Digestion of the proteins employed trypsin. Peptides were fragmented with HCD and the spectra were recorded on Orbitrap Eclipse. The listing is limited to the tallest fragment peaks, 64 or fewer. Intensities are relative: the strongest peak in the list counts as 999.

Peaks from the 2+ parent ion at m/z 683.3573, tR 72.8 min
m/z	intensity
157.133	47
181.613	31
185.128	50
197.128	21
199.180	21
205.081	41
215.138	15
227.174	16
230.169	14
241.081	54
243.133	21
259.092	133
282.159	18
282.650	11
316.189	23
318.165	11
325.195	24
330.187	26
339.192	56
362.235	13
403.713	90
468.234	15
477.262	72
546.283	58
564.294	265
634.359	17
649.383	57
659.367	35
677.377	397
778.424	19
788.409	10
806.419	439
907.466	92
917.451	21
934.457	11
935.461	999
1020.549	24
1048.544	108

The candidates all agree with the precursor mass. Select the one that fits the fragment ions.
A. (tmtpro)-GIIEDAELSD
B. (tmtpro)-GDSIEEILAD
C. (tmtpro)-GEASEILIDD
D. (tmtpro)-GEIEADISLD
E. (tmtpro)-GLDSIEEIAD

Answer: B

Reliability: 99%
Labelled peaks: internal LA-CO = 157.133, internal LA = 185.128, internal IL-CO = 199.180, y2 = 205.081, internal IE-CO = 215.138, internal IL = 227.174, internal EE-H2O = 241.081, internal IE = 243.133, internal EE = 259.092, y3 = 318.165, b1 = 362.235, b2 = 477.262, b3-H2O = 546.283, b3 = 564.294, a4 = 649.383, b4-H2O = 659.367, b4 = 677.377, a5 = 778.424, b5-H2O = 788.409, b5 = 806.419, a6 = 907.466, b6-H2O = 917.451, b6 = 935.461, a7 = 1020.549, b7 = 1048.544